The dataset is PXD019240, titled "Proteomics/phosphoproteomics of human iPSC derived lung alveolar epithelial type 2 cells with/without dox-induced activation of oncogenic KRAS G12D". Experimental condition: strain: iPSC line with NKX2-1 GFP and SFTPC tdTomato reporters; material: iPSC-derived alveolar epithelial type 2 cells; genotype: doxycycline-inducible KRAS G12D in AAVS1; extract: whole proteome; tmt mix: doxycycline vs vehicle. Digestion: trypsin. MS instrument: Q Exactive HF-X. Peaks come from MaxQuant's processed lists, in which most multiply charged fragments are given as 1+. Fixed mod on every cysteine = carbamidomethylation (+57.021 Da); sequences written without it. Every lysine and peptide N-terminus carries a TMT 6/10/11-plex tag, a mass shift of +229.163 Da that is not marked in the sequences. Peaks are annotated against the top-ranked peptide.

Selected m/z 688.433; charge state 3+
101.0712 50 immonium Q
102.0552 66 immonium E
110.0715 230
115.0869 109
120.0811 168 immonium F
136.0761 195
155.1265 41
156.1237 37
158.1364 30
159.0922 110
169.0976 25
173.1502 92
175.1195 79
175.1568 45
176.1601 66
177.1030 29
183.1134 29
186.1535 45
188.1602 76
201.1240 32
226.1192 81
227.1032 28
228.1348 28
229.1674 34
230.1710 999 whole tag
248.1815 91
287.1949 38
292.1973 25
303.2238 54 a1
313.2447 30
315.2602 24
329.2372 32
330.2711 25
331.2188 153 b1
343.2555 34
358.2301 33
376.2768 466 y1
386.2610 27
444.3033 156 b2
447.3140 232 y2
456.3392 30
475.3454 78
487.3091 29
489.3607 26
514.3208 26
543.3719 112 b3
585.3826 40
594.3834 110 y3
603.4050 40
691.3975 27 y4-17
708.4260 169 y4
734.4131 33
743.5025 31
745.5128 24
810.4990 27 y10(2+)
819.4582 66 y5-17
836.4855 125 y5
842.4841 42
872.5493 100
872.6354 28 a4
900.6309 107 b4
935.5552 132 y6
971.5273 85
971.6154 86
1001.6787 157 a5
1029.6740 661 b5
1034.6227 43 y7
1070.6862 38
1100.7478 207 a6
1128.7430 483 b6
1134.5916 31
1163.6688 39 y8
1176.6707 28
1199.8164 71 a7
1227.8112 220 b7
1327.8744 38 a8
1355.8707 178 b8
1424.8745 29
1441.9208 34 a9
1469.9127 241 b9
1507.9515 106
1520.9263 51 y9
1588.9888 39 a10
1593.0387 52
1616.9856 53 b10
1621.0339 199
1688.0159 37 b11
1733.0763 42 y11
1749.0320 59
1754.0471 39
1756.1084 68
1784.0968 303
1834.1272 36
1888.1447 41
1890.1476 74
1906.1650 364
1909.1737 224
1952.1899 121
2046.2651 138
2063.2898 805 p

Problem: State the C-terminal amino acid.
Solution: Lysine, K.

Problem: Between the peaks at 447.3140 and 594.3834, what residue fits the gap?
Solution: With a residue mass of 147.0684, phenylalanine (F) matches the gap of 147.0694.

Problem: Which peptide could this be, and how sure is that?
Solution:
* TLVKEVVQNFAK [0.99]

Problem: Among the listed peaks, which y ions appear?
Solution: y1, y2, y3, y4, y5, y6, y7, y8, y9, y10 and y11.